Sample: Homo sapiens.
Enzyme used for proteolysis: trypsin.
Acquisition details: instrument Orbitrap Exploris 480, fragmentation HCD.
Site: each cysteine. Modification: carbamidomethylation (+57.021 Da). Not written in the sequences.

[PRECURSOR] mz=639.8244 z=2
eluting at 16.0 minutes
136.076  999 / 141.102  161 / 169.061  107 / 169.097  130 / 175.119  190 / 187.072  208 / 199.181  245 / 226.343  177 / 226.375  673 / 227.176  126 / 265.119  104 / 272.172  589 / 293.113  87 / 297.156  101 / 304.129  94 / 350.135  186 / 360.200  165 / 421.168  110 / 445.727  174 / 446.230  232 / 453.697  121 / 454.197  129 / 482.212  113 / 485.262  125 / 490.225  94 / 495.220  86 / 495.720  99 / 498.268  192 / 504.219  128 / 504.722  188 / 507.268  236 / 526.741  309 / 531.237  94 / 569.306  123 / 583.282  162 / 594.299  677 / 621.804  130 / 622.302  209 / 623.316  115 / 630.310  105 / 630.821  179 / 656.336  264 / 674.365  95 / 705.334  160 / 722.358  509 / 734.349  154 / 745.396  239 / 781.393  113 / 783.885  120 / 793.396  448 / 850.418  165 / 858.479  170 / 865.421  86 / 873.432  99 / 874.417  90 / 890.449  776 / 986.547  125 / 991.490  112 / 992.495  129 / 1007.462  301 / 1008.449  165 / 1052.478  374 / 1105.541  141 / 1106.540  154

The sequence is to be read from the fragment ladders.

The precursor at m/z 639.8244 with charge 2+ has a neutral mass of 1277.634 Da.

In the y series, reading runs from the C-terminus and begins at water plus a proton (19.018):
y1 175.119: +156.101 = R
y2 272.172: +97.053 = P
y4 498.268: +226.096 = possibly E + P
y5 569.306: +71.038 = A
y6 656.336: +87.030 = S
y7 793.396: +137.060 = H
y8 850.418: +57.022 = G
y10 1052.478: +202.060 = possibly A + M, or D + S
Subtracting the last y ion from MH+: 226.16 = a gap consistent with L/I + L/I

Series: b; read from: N-terminus; start: a proton (1.007):
b2 227.176: +226.169 = a gap consistent with L/I + L/I
b? 623.316: +396.140 = a gap of unknown composition

These steps get as far as [226.169 Da][202.060 Da]GHSA[226.096 Da]PR, leaving the gaps open.

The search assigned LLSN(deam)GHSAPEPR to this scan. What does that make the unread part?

LL weighs 226.168, for the gap of 226.169.
SN(deam) weighs 202.059, for the gap of 202.060.
PE weighs 226.095, for the gap of 226.096.
The whole peptide comes to 1277.636 Da, against 1277.634 measured.

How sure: 95%
Peak assignments: 175.119 (y1); 199.181 (a2); 227.176 (b2); 272.172 (y2); 498.268 (y4); 526.741 (y10++); 569.306 (y5); 583.282 (y11++); 623.316 (b6); 630.821 (prec-H2O++); 656.336 (y6); 793.396 (y7); 850.418 (y8); 1052.478 (y10)